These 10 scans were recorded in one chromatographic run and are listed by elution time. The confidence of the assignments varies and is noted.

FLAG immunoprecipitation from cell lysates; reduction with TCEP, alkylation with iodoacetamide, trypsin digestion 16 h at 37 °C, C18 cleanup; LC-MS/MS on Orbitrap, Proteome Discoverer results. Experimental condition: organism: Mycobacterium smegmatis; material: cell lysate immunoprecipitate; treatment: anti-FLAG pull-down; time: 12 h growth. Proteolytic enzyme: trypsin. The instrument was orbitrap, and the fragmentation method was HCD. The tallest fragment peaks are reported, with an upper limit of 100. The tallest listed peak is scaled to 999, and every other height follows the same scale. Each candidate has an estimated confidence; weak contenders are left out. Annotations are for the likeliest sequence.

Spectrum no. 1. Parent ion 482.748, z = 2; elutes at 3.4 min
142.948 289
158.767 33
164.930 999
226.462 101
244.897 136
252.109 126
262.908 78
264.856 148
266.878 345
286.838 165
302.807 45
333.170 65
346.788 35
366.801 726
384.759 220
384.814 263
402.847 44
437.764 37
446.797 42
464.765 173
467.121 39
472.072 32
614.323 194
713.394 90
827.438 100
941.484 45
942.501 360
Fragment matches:
614.323	y6
713.394	y7
827.438	y8
252.109	b2
333.170	b3-H2O
Hits:
- HNVPTSPGR, 70%
- HNVPSTPGR, 5%
More than one peptide fits the precursor and some of the fragments.
Precursor neutral mass: 963.481 Da

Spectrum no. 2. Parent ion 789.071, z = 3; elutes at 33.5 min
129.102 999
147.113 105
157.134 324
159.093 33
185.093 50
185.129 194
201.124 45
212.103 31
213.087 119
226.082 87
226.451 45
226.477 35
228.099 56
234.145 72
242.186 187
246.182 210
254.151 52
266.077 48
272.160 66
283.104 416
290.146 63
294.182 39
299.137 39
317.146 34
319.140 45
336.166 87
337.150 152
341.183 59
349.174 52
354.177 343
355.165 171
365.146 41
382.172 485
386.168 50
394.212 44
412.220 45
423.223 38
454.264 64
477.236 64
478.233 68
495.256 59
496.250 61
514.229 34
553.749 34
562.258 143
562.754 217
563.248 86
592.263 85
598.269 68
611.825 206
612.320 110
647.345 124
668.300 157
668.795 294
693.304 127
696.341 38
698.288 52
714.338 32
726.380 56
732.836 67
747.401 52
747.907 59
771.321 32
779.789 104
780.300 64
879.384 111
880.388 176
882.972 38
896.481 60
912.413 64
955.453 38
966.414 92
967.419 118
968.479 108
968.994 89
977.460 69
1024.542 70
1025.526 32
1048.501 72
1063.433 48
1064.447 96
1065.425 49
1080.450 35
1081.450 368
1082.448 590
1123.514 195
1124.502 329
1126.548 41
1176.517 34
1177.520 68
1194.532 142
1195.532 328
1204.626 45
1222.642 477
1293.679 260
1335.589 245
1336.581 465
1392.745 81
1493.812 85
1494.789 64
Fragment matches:
147.113	y1
246.182	y2
726.380	y6
896.481	y8
1024.542	y10
1222.642	y12
611.825	y12++
1293.679	y13
647.345	y13++
1392.745	y14
1493.812	y15
747.401	y15++
968.479	y20++
185.129	b2
272.160	b3
129.102	y1-H2O
1204.626	y12-H2O
254.151	b3-H2O
341.183	b4-H2O
412.220	b5-H2O
955.453	b11-H2O
1126.548	b13-NH3
157.134	a2
386.168	internal-N[+0.9840]GNV
747.907	y15++ M+1
Hits:
- ALSSAGN[+0.9840]GNVTVAPTGAGIHEVDVK, 65%
- ALSSAGNGN[+0.9840]VTVAPTGAGIHEVDVK, 35%
The doubt is over which residue is modified.
Precursor neutral mass: 2364.191 Da

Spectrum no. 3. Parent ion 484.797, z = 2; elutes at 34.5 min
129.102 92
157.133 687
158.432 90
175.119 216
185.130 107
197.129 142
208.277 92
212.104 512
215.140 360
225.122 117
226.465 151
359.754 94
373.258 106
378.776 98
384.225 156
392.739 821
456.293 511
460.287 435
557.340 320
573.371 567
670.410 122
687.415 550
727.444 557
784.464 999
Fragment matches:
175.119	y1
373.258	y3
460.287	y4
573.371	y5
687.415	y6
784.464	y7
392.739	y7++
185.130	b2
384.225	y7-NH3++
157.133	a2
212.104	internal-PN
Hits:
- AIPNLSVVR, 99%
Modifications: none | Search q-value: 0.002 | Precursor neutral mass: 967.579 Da

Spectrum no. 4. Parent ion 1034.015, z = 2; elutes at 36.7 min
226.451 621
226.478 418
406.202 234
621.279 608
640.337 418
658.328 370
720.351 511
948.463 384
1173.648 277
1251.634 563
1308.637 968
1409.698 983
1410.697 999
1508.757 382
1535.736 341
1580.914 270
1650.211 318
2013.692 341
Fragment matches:
621.279	y6
720.351	y7
1251.634	y12
1308.637	y13
1409.698	y14
1508.757	y15
658.328	b7
948.463	y9-H2O
640.337	b7-H2O
1410.697	y14 M+1
Hits:
- LSGTEAVTGPSTFVVTNN[+0.9840]GSK, 70%
- LSGTEAVTGPSTFVVTN[+0.9840]NGSK, 15%
The doubt is over which residue is modified.
Precursor neutral mass: 2066.015 Da

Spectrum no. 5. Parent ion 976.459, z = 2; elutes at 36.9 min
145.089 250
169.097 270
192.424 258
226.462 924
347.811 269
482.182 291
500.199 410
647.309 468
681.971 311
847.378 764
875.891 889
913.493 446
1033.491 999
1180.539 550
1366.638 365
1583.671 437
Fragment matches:
647.309	y7
847.378	y9
1033.491	y11
1180.539	y12
1366.638	y14
875.891	y18++
169.097	internal-PA
500.199	internal-PASED
Hits:
- LSPASEDAFSVAEGTAEGGR selected as M+1, 90%
Modifications: none | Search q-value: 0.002 | Precursor neutral mass: 1950.903 Da (M+1 peak)

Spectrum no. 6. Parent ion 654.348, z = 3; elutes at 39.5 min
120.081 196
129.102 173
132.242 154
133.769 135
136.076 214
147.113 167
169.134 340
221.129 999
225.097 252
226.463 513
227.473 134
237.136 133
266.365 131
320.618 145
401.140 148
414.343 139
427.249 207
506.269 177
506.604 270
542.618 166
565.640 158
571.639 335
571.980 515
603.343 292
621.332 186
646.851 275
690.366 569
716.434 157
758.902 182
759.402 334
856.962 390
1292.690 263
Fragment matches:
603.343	y5
716.434	y6
427.249	y7++
1292.690	y11
646.851	y11++
690.366	y12++
758.902	y13++
856.962	y15++
571.639	y15+++
221.129	a2
225.097	internal-HS
237.136	internal-VH
120.081	imm F
759.402	y13++ M+1
Hits:
- TFPVHSPNIDHIEVVTR, 85%
Modifications: none | Precursor neutral mass: 1960.022 Da

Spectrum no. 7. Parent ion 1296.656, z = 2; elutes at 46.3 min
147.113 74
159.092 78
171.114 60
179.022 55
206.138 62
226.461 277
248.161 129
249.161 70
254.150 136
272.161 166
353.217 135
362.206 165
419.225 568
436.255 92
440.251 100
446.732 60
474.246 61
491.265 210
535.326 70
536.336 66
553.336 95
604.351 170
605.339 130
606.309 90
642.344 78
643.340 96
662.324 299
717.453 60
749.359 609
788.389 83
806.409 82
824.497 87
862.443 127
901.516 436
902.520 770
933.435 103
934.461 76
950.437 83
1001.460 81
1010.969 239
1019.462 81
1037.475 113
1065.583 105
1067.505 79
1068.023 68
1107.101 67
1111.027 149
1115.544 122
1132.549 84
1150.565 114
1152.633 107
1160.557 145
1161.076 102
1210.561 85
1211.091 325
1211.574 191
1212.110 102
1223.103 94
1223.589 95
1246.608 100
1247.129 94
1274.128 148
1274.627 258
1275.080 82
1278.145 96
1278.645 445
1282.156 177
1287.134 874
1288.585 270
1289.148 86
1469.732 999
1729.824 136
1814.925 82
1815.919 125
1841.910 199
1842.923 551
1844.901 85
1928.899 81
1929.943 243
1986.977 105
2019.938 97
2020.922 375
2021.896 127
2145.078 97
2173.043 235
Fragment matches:
147.113	y1
248.161	y2
362.206	y3
419.225	y4
662.324	y6
749.359	y7
862.443	y8
1068.023	y21++
1161.076	y23++
1247.129	y25++
171.114	b2
272.161	b3
824.497	b8
1223.589	b25++
254.150	b3-H2O
353.217	b4-H2O
440.251	b5-H2O
553.336	b6-H2O
159.092	imm W
Hits:
- VATVSLPRSCAAAGTECLISGWGNTK, 90%
Modifications: none | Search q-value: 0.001 | Precursor neutral mass: 2591.297 Da

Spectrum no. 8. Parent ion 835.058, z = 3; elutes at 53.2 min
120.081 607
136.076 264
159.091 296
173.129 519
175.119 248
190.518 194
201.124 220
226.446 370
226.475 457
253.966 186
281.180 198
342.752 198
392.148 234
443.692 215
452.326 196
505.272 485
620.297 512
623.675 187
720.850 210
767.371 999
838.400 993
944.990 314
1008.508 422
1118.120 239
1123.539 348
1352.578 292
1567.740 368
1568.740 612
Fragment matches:
175.119	y1
505.272	y5
620.297	y6
767.371	y7
838.400	y8
1008.508	y10
1123.539	y11
201.124	b2
1567.740	y15-H2O
1568.740	y15-NH3
173.129	a2
392.148	internal-FDE
120.081	imm F
Hits:
- SIPASAFDESVFEDGLAFDGSSVR, 90%
Modifications: none | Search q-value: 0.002 | Precursor neutral mass: 2502.152 Da

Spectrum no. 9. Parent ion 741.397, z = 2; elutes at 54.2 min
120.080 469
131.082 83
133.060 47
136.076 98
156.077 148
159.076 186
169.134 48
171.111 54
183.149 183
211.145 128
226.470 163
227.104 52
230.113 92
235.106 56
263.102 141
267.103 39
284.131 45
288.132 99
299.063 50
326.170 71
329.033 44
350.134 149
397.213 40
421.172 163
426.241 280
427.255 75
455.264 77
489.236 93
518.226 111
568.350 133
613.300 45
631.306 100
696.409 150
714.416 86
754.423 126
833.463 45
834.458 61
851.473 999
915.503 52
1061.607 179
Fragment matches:
156.077	y1
284.131	y2
397.213	y3
754.423	y6
851.473	y7
426.241	y7++
1061.607	y9
159.076	b2
421.172	b4
518.226	b5
631.306	b6
834.458	y7-NH3
288.132	b3-H2O
613.300	b6-H2O
131.082	a2
183.149	internal-PL-CO
211.145	internal-PL
235.106	internal-SF
263.102	internal-FD
326.170	internal-DPL
350.134	internal-SFD
455.264	internal-LPPF
568.350	internal-PPFLL
696.409	internal-PPFLLQ
120.080	imm F
Hits:
- ASFDPLPPFLLQH, 99%
Modifications: none | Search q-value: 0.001 | Precursor neutral mass: 1480.779 Da

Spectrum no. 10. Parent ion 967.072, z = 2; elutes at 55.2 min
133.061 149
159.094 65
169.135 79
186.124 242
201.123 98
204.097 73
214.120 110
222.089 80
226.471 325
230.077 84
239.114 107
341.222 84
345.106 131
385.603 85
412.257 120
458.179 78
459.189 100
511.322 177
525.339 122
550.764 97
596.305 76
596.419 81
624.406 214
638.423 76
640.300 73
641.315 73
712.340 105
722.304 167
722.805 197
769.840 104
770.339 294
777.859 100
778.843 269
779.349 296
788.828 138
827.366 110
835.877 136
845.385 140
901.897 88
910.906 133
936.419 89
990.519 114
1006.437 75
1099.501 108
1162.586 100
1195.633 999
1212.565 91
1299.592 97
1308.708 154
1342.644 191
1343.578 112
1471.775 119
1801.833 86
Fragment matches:
1195.633	y11
1308.708	y12
341.222	b4
412.257	b5
511.322	b6
624.406	b7
Hits:
- LGAVAVLIPPDVDLAEAIR selected as M+1, 80%
Precursor neutral mass: 1932.129 Da (M+1 peak)